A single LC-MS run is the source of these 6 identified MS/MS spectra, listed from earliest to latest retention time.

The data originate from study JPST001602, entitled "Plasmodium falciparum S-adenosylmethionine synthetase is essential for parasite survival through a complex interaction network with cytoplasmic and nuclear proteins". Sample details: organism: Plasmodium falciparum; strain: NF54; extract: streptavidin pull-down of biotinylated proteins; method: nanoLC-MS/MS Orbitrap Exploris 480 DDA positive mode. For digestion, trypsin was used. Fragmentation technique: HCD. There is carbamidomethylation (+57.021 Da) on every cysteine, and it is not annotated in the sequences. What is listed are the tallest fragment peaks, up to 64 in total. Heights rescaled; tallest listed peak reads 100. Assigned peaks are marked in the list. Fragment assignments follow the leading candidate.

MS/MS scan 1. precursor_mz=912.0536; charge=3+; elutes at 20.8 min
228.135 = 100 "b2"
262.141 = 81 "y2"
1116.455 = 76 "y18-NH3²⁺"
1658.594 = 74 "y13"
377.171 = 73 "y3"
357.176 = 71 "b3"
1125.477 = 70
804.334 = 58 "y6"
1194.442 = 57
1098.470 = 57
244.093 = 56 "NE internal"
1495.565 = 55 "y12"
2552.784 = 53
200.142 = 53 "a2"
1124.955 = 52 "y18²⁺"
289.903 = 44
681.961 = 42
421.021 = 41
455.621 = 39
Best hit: INEQPNEHIYSNTCNDTYYDDK at M+1
Certainty: very likely
Calculated mass: 2732.1297 Da

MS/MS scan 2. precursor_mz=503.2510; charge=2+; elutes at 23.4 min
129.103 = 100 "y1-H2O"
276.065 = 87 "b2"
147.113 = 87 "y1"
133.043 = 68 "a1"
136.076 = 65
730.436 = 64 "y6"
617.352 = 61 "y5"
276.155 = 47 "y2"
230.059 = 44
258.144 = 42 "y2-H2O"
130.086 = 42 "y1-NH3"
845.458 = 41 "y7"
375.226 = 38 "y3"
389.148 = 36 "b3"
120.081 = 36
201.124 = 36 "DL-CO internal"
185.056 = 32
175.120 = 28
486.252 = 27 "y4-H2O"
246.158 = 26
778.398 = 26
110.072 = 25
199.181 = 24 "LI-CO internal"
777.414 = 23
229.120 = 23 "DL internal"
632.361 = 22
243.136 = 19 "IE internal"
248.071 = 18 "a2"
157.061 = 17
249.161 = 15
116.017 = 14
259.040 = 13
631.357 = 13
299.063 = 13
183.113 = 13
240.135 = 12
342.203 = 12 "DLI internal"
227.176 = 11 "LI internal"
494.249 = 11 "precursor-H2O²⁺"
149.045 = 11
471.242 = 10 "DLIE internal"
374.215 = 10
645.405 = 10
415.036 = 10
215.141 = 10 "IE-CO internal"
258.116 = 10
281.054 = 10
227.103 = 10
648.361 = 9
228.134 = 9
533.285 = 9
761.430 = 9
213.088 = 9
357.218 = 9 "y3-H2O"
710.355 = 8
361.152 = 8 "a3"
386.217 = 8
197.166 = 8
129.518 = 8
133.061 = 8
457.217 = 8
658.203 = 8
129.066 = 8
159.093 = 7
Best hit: CDLIEVEK
Certainty: near certain
Calculated mass: 1004.4848 Da
Cleavage: one end was not made by the enzyme

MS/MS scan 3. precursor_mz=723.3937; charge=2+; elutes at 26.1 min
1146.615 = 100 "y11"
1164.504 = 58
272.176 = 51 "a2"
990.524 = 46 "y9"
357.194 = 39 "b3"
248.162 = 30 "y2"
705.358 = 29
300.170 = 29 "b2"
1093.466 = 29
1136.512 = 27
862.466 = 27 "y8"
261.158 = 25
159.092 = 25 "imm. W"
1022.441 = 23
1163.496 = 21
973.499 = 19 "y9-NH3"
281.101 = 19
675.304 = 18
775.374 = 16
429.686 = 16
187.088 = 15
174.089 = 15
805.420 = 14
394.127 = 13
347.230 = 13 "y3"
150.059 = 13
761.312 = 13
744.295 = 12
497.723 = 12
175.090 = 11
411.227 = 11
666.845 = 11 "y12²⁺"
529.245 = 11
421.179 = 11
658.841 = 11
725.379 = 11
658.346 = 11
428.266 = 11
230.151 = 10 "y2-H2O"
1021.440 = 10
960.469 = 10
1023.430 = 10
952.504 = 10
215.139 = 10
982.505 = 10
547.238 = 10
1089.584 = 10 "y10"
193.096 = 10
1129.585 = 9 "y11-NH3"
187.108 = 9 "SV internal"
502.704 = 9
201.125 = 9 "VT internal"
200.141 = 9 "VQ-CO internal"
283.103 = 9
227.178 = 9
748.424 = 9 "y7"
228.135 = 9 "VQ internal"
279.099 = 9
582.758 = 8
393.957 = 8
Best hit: IWGVQNNTSVVTK
Certainty: near certain
Calculated mass: 1444.7674 Da

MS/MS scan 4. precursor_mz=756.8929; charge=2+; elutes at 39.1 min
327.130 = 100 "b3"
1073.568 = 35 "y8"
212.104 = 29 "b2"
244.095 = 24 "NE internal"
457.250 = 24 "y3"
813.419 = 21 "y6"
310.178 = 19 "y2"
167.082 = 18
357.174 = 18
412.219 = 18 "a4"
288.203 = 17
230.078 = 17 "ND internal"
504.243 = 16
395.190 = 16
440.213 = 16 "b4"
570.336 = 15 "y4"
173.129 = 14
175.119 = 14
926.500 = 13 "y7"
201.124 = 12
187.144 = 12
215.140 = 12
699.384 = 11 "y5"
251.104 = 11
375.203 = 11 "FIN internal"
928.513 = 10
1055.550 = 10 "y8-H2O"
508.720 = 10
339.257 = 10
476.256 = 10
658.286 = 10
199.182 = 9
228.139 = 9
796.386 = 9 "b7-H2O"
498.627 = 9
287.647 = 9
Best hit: PNDIFINEIFYK
Certainty: near certain
Calculated mass: 1511.7660 Da

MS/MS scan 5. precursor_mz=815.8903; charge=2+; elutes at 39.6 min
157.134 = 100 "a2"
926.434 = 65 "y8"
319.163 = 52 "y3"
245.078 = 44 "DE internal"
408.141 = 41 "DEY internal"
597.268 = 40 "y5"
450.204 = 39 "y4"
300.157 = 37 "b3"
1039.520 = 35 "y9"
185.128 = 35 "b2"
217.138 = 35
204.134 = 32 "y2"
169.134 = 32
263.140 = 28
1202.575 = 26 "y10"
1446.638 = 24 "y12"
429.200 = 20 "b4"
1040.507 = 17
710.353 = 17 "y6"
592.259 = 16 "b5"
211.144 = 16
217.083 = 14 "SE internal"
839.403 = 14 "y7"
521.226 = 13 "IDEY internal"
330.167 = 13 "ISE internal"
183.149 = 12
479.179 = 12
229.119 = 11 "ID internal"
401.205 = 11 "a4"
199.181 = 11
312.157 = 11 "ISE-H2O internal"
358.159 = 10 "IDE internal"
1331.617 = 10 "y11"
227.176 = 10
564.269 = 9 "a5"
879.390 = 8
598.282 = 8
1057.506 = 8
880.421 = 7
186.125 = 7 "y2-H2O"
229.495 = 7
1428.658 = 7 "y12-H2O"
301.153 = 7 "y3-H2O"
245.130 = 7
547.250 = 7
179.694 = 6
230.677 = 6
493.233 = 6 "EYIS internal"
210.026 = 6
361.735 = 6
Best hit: AIDEYISEIFMN[+0.9840]GK
Certainty: near certain
Calculated mass: 1629.7596 Da

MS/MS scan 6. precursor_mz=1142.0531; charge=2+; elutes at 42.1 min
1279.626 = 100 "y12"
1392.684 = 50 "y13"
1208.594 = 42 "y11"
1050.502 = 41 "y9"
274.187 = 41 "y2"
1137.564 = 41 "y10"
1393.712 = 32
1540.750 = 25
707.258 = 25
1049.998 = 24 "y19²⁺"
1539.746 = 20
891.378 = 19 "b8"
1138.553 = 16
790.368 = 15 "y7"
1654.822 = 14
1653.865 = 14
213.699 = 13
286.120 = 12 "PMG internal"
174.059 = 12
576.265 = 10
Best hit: AIPMGCNFIAASFIQSADDVR
Certainty: very likely
Calculated mass: 2282.0824 Da
Cleavage: one end was not made by the enzyme